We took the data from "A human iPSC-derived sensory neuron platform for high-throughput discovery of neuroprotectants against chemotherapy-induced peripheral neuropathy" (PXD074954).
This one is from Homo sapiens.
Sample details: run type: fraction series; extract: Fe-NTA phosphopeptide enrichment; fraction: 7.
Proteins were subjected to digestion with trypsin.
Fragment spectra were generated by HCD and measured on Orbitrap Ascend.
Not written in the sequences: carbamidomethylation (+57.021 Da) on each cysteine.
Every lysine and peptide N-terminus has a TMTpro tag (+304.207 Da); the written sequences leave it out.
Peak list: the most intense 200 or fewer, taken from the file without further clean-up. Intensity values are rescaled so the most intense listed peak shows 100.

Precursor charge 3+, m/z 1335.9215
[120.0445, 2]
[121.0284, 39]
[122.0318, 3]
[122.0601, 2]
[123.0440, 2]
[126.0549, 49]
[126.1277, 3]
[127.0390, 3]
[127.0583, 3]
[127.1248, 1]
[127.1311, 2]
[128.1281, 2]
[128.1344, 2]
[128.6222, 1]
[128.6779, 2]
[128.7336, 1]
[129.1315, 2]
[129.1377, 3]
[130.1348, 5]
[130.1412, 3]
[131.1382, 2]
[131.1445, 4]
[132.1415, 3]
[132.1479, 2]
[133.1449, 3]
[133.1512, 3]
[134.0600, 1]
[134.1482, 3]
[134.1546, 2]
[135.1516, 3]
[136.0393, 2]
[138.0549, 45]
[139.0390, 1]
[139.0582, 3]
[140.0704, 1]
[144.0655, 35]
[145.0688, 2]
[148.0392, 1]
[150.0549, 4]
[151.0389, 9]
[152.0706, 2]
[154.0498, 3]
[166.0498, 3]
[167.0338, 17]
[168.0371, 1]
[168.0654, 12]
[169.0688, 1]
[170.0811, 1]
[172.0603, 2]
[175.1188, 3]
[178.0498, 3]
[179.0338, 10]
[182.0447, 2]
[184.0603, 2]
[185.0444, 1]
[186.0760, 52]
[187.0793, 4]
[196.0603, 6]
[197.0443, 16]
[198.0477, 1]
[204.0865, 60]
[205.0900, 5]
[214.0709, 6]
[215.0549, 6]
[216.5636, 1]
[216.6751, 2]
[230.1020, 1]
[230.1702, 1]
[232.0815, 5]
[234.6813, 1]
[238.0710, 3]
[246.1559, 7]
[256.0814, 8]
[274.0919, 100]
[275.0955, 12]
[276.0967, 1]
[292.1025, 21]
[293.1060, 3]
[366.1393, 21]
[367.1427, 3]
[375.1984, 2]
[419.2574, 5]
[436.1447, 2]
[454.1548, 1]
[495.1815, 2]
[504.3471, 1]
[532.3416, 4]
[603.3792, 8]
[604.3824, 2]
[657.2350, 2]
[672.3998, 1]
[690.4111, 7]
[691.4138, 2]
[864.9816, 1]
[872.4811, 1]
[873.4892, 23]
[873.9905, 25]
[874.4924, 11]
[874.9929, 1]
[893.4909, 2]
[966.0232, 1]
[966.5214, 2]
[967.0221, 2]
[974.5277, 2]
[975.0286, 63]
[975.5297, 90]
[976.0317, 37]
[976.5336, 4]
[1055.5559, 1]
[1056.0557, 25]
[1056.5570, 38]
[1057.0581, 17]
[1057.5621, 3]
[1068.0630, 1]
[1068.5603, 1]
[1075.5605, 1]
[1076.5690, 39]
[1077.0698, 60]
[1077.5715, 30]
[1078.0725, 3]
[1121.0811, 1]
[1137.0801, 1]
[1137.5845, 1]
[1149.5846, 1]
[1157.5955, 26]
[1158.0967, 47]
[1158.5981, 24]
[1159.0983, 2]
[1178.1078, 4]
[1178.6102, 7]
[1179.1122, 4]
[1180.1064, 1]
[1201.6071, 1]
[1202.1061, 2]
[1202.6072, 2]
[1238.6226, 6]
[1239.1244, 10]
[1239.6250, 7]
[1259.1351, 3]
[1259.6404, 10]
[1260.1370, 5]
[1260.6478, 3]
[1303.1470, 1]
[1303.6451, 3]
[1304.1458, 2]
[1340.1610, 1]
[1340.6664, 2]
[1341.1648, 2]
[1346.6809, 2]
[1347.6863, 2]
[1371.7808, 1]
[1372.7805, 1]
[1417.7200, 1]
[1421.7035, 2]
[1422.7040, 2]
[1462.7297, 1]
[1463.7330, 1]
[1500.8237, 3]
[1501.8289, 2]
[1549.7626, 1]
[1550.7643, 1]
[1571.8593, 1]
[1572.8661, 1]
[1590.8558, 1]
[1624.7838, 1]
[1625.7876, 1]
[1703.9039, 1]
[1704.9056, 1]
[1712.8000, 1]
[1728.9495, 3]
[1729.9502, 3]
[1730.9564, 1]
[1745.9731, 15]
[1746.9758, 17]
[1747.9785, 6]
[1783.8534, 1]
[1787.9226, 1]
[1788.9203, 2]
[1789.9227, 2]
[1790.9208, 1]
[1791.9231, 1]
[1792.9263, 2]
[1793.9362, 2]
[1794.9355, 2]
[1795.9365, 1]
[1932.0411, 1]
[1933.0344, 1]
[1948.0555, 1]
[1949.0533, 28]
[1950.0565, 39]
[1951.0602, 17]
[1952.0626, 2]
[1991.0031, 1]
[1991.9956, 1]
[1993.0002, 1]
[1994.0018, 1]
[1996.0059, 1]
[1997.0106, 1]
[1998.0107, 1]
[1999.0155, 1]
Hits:
1. NLASPSPSTLVEAR plus O-linked sugar of composition HexNAc3Hex3NeuAc4 (+2259.778 Da), site not determined	strong
Neutral mass: 4004.743 Da
Fragment annotation: 274.0919 = NeuAc-H2O oxonium | 975.5297 = Y1^2 iso1 | 975.0286 = Y1^2 | 204.0865 = HexNAc oxonium | 186.0760 = HexNAc-H2O oxonium | 138.0549 = HexNAc fragment oxonium | 1950.0565 = Y1 iso1 | 976.0317 = Y1^2 iso2 | 144.0655 = HexNAc fragment oxonium | 1949.0533 = Y1 | 873.9905 = Y0^2 iso1 | 873.4892 = Y0^2 | 366.1393 = HexHexNAc oxonium | 292.1025 = NeuAc oxonium | 1746.9758 = Y0 iso1 | 1951.0602 = Y1 iso2 | 1745.9731 = Y0 | 168.0654 = HexNAc-2H2O oxonium | 275.0955 = NeuAc-H2O oxonium iso1 | 874.4924 = Y0^2 iso2 | 603.3792 = b3 | 690.4111 = b4 | 246.1559 = y2 | 1747.9785 = Y0 iso2 | 419.2574 = b1 | 205.0900 = HexNAc oxonium iso1 | 130.1348 = reporter | 187.0793 = HexNAc-H2O oxonium iso1 | 532.3416 = b2 | 131.1445 = reporter | 976.5336 = Y1^2 iso3 | 139.0582 = HexNAc fragment oxonium iso1 | 133.1449 = reporter | 130.1412 = reporter | 135.1516 = reporter | 367.1427 = HexHexNAc oxonium iso1 | 1500.8237 = b12 | 126.1277 = reporter | 132.1415 = reporter | 133.1512 = reporter | 129.1377 = reporter | 175.1188 = y1 | 134.1482 = reporter | 293.1060 = NeuAc oxonium iso1 | 132.1479 = reporter | 127.1311 = reporter | 1501.8289 = b12 iso1 | 128.1344 = reporter | 128.1281 = reporter | 657.2350 = HexHexNAcNeuAc oxonium | 375.1984 = y3 | 145.0688 = HexNAc fragment oxonium iso1 | 604.3824 = b3 iso1 | 129.1315 = reporter | 134.1546 = reporter | 691.4138 = b4 iso1 | 1952.0626 = Y1 iso3 | 131.1382 = reporter | 504.3471 = a2 | 1371.7808 = b11 | 169.0688 = HexNAc-2H2O oxonium iso1 | 1571.8593 = b13 | 276.0967 = NeuAc-H2O oxonium iso2 | 1572.8661 = b13 iso1 | 1372.7805 = b11 iso1 | 127.1248 = reporter | 874.9929 = Y0^2 iso3